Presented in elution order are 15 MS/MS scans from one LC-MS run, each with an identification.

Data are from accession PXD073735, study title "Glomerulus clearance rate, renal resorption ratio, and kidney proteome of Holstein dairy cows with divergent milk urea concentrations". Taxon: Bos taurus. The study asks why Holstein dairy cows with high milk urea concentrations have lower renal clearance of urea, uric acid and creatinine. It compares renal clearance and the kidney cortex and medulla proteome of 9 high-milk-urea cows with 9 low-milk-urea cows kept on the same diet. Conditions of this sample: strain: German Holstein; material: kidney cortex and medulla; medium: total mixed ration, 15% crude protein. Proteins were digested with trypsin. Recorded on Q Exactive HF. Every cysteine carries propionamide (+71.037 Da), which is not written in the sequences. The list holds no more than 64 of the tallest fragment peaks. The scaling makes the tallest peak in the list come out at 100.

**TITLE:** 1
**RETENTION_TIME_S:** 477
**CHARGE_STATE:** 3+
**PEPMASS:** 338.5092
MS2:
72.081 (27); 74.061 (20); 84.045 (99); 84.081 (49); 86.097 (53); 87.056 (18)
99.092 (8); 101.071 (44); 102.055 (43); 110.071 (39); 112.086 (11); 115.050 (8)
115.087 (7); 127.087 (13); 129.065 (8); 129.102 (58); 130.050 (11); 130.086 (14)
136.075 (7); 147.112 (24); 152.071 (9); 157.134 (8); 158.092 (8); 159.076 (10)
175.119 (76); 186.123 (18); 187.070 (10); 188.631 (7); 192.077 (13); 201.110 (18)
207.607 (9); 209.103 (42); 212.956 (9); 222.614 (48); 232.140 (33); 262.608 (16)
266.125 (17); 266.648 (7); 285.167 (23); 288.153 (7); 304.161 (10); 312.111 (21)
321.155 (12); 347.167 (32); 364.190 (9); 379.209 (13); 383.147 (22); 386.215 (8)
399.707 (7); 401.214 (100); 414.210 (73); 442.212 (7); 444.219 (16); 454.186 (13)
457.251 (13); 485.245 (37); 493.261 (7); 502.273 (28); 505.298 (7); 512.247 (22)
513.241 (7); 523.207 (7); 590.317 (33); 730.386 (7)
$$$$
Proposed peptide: RQEAQPER [very high, 98%]
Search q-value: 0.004; From protein: Ethanolamine-phosphate cytidylyltransferase (PCYT2, Q5EA75); Taxon: Bos taurus; Order not fixed by the main ion series: R1-Q2
Interpreted peaks: 84.045 -> imm E-H2O, 101.071 -> imm Q, 102.055 -> imm E, 112.086 -> imm R-NH3, 158.092 -> y1-NH3, 175.119 -> y1, 201.110 -> y3^2+, 207.607 -> b3^2+, 285.167 -> b2, 304.161 -> y2, 347.167 -> b6-NH3^2+, 386.215 -> a3, 401.214 -> y3, 414.210 -> b3, 457.251 -> a4, 485.245 -> b4, 512.247 -> y4-NH3

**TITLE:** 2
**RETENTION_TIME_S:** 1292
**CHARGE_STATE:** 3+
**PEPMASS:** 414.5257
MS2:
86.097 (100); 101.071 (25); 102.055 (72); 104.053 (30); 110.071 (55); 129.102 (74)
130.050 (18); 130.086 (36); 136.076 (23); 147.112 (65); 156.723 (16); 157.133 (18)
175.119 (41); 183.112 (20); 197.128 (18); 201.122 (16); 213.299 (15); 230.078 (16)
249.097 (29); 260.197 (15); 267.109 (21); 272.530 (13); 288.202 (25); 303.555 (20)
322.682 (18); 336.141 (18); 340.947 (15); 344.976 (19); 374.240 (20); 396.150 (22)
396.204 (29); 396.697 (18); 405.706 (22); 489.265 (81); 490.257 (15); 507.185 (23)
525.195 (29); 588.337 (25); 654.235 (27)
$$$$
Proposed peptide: EHEEEVDNLK [very high, 99%]
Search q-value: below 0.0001; From protein: Unconventional myosin-Vb (MYO5B, A0A3Q1MKF2); Taxon: Bos taurus; Order not fixed by the main ion series: E1-H2
Interpreted peaks: 86.097 -> imm L/I, 102.055 -> a1, 110.071 -> imm H, 129.102 -> y1-H2O, 130.086 -> y1-NH3, 147.112 -> y1, 230.078 -> int DN, 249.097 -> b2-H2O, 260.197 -> y2, 267.109 -> b2, 374.240 -> y3, 396.150 -> b3, 489.265 -> y4, 507.185 -> b4-H2O, 525.195 -> b4, 588.337 -> y5, 654.235 -> b5

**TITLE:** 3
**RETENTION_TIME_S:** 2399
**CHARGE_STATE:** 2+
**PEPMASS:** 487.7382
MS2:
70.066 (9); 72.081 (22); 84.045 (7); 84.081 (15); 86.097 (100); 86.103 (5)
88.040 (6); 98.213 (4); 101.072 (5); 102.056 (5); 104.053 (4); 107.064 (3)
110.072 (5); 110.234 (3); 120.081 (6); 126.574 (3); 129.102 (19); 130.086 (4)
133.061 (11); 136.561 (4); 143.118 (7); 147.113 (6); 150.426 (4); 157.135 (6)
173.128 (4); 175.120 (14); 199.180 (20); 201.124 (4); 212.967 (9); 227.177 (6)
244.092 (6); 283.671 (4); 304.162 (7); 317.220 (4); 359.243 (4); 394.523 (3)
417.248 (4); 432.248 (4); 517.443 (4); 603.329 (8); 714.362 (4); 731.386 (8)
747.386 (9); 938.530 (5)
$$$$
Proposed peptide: DQQWLER [very high, 98%]
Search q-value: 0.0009; From protein: Intersectin-1 (ITSN1, A0A3Q1LQU1); Taxon: Bos taurus; Order not fixed by the main ion series: D1-Q2
Interpreted peaks: 84.045 -> imm E-H2O, 86.097 -> imm L/I, 88.040 -> a1, 101.072 -> imm Q, 102.056 -> imm E, 175.120 -> y1, 244.092 -> b2, 304.162 -> y2, 417.248 -> y3, 603.329 -> y4, 714.362 -> y5-NH3, 731.386 -> y5

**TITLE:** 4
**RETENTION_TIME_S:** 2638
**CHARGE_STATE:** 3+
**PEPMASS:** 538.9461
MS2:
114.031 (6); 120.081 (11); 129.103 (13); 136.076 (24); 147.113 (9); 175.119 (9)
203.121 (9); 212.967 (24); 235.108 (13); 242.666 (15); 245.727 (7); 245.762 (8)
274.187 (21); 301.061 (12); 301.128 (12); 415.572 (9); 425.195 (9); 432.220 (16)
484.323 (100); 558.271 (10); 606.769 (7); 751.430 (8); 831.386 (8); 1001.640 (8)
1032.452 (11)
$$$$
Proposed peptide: YHSGLSTGDNVPIVR [high, 90%]
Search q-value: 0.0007; Order not fixed by the main ion series: Y1-H2, S3-L5, S6-N10, P12-I13
Interpreted peaks: 136.076 -> imm Y, 175.119 -> y1, 242.666 -> y4^2+, 274.187 -> y2, 301.128 -> b2, 484.323 -> y4, 558.271 -> b5, 1032.452 -> b10

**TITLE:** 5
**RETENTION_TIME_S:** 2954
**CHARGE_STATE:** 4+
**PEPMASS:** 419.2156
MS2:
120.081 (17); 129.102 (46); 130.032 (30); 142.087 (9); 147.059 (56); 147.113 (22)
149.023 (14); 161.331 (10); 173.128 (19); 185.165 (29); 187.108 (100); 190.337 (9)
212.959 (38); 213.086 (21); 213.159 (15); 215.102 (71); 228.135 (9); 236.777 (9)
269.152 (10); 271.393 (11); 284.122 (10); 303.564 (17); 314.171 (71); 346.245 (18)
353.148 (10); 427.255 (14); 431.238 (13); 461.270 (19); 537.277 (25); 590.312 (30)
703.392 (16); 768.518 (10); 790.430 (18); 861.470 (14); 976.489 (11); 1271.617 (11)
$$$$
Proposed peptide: DVVICPDASLEDAKK [very high, 99%]
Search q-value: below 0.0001; From protein: Parkinson disease protein 7 homolog (PARK7, Q5E946); Taxon: Bos taurus; Order not fixed by the main ion series: D1-V2, A13-K14
Interpreted peaks: 129.102 -> y1-H2O, 147.113 -> y1, 185.165 -> int VI-CO, 187.108 -> a2, 213.086 -> int PD, 213.159 -> int VI, 215.102 -> b2, 284.122 -> int PDA, 314.171 -> b3, 346.245 -> y3, 427.255 -> b4, 431.238 -> y8^2+, 461.270 -> y4, 537.277 -> y10^2+, 590.312 -> y5, 703.392 -> y6, 790.430 -> y7, 861.470 -> y8, 976.489 -> y9

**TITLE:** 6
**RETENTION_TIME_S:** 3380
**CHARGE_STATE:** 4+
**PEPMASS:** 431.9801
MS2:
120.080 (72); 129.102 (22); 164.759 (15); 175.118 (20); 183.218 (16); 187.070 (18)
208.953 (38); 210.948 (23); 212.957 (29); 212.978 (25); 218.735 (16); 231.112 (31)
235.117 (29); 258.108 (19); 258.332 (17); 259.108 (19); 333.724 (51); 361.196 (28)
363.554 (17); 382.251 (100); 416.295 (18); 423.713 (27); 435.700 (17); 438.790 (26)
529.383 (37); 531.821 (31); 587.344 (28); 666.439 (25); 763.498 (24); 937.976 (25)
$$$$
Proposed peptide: EFQEEGELPHLLKR [very high, 99%]
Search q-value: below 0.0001; From protein: Cytochrome P450 family 4 subfamily A member 59 (CYP4A11, A0ABI0NZF4); Taxon: Bos taurus; Order not fixed by the main ion series: E1-E5, G6-E7, L12-K13
Interpreted peaks: 120.080 -> imm F, 175.118 -> y1, 187.070 -> int EG, 235.117 -> int PH, 258.108 -> int QE, 259.108 -> b2-H2O, 333.724 -> y5^2+, 382.251 -> y6^2+, 416.295 -> y3, 438.790 -> y7^2+, 529.383 -> y4, 531.821 -> y9^2+, 587.344 -> y10-H2O^2+, 666.439 -> y5, 763.498 -> y6

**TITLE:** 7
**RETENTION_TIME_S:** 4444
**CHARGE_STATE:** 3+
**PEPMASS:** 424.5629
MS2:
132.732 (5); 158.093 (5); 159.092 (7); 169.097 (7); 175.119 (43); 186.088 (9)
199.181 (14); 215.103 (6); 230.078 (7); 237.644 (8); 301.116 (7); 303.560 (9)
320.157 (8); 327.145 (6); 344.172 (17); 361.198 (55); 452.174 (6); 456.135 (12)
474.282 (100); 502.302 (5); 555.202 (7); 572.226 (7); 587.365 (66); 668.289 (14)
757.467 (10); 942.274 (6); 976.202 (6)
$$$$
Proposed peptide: VDNADGLLIWR [very high, 99%]
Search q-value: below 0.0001; From protein: Cubilin (CUBN, F1MKV7); Taxon: Bos taurus; Order not fixed by the main ion series: V1-D2, N3-D5
Interpreted peaks: 158.093 -> y1-NH3, 159.092 -> imm W, 175.119 -> y1, 186.088 -> int NA, 215.103 -> b2, 230.078 -> int DN, 237.644 -> y3^2+, 301.116 -> int DNA, 344.172 -> y2-NH3, 361.198 -> y2, 474.282 -> y3, 555.202 -> b6-NH3, 572.226 -> b6, 587.365 -> y4, 668.289 -> b7-NH3, 757.467 -> y6

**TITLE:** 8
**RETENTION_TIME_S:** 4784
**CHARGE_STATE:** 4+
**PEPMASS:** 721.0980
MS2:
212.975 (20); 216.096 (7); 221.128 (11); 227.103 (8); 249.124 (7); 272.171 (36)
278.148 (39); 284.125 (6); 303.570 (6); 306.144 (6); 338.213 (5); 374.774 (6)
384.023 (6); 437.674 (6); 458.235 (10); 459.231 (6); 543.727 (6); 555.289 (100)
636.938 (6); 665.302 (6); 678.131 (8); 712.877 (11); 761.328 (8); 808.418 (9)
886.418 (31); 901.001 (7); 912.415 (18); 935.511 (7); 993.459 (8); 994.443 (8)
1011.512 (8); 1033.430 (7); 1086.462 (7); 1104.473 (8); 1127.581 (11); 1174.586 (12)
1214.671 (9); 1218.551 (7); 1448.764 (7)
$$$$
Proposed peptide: TFGYNTIDVVPAYEHYANSALPGEPR [high, 90%]
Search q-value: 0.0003; From protein: Solute carrier family 12 member 3 (SLC12A3, F1MD59); Taxon: Bos taurus; Order not fixed by the main ion series: T1-F2, Y4-D8, P11-H15, A17-L21, G23-E24, P25-R26
Interpreted peaks: 216.096 -> int NT, 221.128 -> a2, 227.103 -> int EP, 249.124 -> b2, 272.171 -> y2, 278.148 -> y5^2+, 284.125 -> int PGE, 306.144 -> b3, 458.235 -> y4, 555.289 -> y5, 761.328 -> int PAYEHY, 886.418 -> y16^2+, 912.415 -> b8, 993.459 -> b9-H2O, 994.443 -> b9-NH3, 1011.512 -> y10, 1174.586 -> y11

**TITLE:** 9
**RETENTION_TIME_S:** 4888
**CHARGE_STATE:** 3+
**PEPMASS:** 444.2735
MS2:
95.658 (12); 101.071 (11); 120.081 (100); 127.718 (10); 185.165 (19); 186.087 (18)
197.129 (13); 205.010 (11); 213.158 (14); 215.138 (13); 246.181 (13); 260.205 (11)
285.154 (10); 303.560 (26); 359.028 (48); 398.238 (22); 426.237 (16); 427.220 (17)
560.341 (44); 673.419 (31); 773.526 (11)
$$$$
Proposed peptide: LVGQIFLGGSIVK [high, 90%]
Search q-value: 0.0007; From protein: Methanethiol oxidase (SELENBP1, Q2KJ32); Taxon: Bos taurus; Order not fixed by the main ion series: L1-V2, G3-Q4, I5-F6, G8-I11, V12-K13
Interpreted peaks: 101.071 -> imm Q, 120.081 -> imm F, 185.165 -> a2, 186.087 -> int GQ, 213.158 -> b2, 215.138 -> y4-NH3^2+, 246.181 -> y2, 285.154 -> int VGQ, 398.238 -> b4, 560.341 -> y6, 673.419 -> y7

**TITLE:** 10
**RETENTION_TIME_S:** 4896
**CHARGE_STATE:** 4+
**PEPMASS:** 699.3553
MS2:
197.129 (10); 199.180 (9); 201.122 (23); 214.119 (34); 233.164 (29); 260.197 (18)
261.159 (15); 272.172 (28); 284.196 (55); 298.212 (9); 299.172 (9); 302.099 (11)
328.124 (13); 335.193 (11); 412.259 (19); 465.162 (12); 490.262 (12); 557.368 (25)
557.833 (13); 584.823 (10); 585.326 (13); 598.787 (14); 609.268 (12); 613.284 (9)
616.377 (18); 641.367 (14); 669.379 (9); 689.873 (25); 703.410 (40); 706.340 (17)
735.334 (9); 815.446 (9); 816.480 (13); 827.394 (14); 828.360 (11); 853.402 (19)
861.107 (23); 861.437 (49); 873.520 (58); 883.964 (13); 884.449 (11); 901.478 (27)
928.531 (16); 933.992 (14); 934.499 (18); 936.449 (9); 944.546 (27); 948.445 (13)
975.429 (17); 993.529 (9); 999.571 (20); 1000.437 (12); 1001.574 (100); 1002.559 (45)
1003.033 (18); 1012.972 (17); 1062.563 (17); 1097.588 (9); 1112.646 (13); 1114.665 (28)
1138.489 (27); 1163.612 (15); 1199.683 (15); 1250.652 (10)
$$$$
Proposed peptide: NVADDYIHTAACLHSLALEEPTVIK [high, 90%]
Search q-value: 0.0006; From protein: Sorting nexin-5 (SNX5, Q3ZBM5); Taxon: Bos taurus; Order not fixed by the main ion series: N1-V2, A3-H8, T9-H14, P21-V23, I24-K25
Interpreted peaks: 214.119 -> b2, 260.197 -> y2, 335.193 -> y6-NH3^2+, 557.368 -> y5, 669.379 -> y6-NH3, 815.446 -> y7, 861.107 -> y23^3+, 861.437 -> y23^3+ isotope, 928.531 -> y8, 933.992 -> y17^2+, 934.499 -> y17^2+ isotope, 993.529 -> y18-H2O^2+, 999.571 -> y9, 1112.646 -> y10, 1199.683 -> y11
Looks chimeric with: VAIIGAGISGLASIR/2 at m/z 699.43, with 284.196 -> b3, 616.377 -> y6, 703.410 -> y7, 944.546 -> y10, 1001.574 -> y11

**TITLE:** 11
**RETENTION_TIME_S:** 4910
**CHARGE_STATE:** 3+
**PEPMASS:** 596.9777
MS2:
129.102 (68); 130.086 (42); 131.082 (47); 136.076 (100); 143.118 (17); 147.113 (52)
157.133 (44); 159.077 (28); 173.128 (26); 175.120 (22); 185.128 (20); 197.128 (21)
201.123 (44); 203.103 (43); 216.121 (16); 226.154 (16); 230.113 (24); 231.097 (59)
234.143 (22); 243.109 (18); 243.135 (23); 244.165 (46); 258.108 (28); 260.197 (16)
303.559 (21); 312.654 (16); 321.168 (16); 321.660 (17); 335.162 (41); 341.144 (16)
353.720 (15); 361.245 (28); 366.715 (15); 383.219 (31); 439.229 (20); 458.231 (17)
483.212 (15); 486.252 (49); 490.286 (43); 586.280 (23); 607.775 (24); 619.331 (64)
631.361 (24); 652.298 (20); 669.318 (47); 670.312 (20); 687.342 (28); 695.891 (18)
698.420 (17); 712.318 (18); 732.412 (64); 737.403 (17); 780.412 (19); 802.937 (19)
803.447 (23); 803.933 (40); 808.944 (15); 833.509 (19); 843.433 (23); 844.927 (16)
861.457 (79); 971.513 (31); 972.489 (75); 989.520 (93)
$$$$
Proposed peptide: TELNQTIQELEETLK [very high, 99%]
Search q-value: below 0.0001; From protein: Homer protein homolog 1 (HOMER1, Q2KJ56); Taxon: Bos taurus; Order not fixed by the main ion series: T1-E2, L3-N4
Interpreted peaks: 129.102 -> y1-H2O, 130.086 -> y1-NH3, 147.113 -> y1, 203.103 -> a2, 230.113 -> int QT, 231.097 -> b2, 243.109 -> int NQ, 243.135 -> int EL, 258.108 -> int QE, 260.197 -> y2, 361.245 -> y3, 366.715 -> y6^2+, 458.231 -> b4, 486.252 -> y8-H2O^2+, 490.286 -> y4, 586.280 -> b5, 619.331 -> y5, 669.318 -> b6-H2O, 670.312 -> b6-NH3, 687.342 -> b6, 732.412 -> y6, 843.433 -> y7-H2O, 861.457 -> y7, 971.513 -> y8-H2O, 972.489 -> y8-NH3, 989.520 -> y8

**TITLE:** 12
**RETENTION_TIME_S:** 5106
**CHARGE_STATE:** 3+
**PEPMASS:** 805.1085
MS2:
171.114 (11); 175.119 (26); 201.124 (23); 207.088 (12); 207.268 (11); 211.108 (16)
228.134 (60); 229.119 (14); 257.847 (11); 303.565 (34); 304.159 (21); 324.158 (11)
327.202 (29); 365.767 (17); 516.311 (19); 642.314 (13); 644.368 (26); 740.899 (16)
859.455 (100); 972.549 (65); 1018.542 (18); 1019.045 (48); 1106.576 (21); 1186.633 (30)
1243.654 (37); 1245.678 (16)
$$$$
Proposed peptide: VQVLTAGSLMGLGDVISQQLVER [high, 90%]
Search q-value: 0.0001; From protein: Mitochondrial inner membrane protein Mpv17 (MPV17, Q2KIN6); Taxon: Bos taurus; Order not fixed by the main ion series: V1-Q2, L4-L12, D14-V15, S17-Q18, L20-V21
Interpreted peaks: 175.119 -> y1, 201.124 -> int SL, 211.108 -> b2-NH3, 228.134 -> b2, 229.119 -> int VE, 304.159 -> y2, 327.202 -> b3, 516.311 -> y4, 644.368 -> y5, 859.455 -> y7, 972.549 -> y8, 1186.633 -> y10, 1243.654 -> y11

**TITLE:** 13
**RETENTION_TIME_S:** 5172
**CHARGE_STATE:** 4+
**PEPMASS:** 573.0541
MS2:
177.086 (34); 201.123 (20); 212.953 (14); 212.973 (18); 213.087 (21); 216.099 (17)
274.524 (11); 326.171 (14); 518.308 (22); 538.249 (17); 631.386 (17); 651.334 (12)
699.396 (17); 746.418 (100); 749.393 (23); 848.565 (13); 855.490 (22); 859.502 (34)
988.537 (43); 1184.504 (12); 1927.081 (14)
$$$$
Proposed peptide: RFLTIDIEPDIETLLSQGASA [high, 90%]
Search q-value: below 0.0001; From protein: Glutathione peroxidase 1 (GPX1, P00435); Taxon: Bos taurus; Order not fixed by the main ion series: R1-T4, P9-A19, S20-A21
Interpreted peaks: 177.086 -> y2, 201.123 -> int LS, 213.087 -> int PD, 216.099 -> int SQ, 326.171 -> int PDI, 518.308 -> b4, 631.386 -> b5, 746.418 -> b6, 859.502 -> b7, 988.537 -> b8

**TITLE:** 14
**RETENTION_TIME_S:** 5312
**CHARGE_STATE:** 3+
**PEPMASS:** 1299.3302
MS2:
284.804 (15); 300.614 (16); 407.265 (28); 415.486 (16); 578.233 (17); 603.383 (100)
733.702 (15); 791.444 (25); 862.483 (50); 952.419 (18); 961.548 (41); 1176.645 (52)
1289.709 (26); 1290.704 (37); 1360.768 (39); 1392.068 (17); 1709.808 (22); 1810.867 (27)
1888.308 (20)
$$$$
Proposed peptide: SPLEECAEGEPFHIVTPLLESWALSQVAGMPVFLK [high, 90%]
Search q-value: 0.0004; From protein: L-serine deaminase (SDSL, A5PKH5); Taxon: Bos taurus; Order not fixed by the main ion series: S1-V15, P17-W22, S25-Q26, G29-M30, P31-V32, F33-K35
Interpreted peaks: 407.265 -> y3, 603.383 -> y5, 791.444 -> y7, 862.483 -> y8, 961.548 -> y9, 1176.645 -> y11, 1289.709 -> y12, 1290.704 -> y12 isotope, 1360.768 -> y13, 1709.808 -> b15, 1810.867 -> b16

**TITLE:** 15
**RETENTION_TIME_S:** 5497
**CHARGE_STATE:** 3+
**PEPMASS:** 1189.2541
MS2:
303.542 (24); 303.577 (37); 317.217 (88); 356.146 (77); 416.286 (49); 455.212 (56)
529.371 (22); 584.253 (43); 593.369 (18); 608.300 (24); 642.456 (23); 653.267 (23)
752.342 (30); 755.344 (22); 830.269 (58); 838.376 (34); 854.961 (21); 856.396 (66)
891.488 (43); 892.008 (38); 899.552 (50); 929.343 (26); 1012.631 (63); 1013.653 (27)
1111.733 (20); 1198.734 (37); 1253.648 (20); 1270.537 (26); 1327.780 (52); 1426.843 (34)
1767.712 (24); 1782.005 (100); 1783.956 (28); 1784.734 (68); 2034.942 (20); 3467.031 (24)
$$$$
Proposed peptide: EPVTQAETPDSDGQDDVPEEVESVIEQLLVGLK [high, 90%]
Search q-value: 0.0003; From protein: Tubulin-specific chaperone D (TBCD, Q28205); Taxon: Bos taurus; Order not fixed by the main ion series: E1-E7, P9-D12, G13-V17, P18-E20, S23-V24, E26-Q27, G31-K33
Interpreted peaks: 317.217 -> y3, 356.146 -> int PEE, 416.286 -> y4, 455.212 -> int VPEE, 529.371 -> y5, 584.253 -> int PEEVE, 608.300 -> b6-H2O, 642.456 -> y6, 755.344 -> b7, 856.396 -> b8, 891.488 -> y16^2+, 899.552 -> y8, 1012.631 -> y9, 1198.734 -> y11, 1270.537 -> b12, 1327.780 -> y12, 1426.843 -> y13, 1767.712 -> b17-NH3, 1782.005 -> y16, 1784.734 -> b17